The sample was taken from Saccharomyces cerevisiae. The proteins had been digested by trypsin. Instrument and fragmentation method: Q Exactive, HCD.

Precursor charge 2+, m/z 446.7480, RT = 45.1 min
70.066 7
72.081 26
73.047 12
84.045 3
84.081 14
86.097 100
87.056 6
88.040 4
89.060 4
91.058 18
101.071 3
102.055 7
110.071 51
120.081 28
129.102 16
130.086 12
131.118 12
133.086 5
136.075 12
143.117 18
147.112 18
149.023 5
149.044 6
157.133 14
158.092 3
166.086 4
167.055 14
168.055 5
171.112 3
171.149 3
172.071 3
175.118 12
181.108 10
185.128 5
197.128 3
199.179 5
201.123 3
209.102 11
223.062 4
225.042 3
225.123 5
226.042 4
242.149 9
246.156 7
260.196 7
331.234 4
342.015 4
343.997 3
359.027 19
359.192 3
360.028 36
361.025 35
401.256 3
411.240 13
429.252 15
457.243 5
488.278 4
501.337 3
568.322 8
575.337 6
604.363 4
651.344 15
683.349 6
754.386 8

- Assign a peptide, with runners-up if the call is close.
  LQYLEAR
Estimated confidence: 0.95

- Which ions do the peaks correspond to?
  E-H2O immonium 84.045 | L/I immonium 86.097 | Q immonium 101.071 | E immonium 102.055 | Y immonium 136.075 | y1-NH3 158.092 | y1 175.118 | b2-NH3 225.123 | b2 242.149 | y2 246.156 | y4 488.278 | y5 651.344

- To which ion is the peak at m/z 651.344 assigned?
  Ion: y5. m/z: 651.344. Corresponds to the last 5 residues (YLEAR), charge 1+.

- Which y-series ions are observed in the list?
  y1, y2, y4 and y5.

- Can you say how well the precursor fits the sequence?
  A theoretical m/z of 446.7480 puts the error at 0.0 ppm.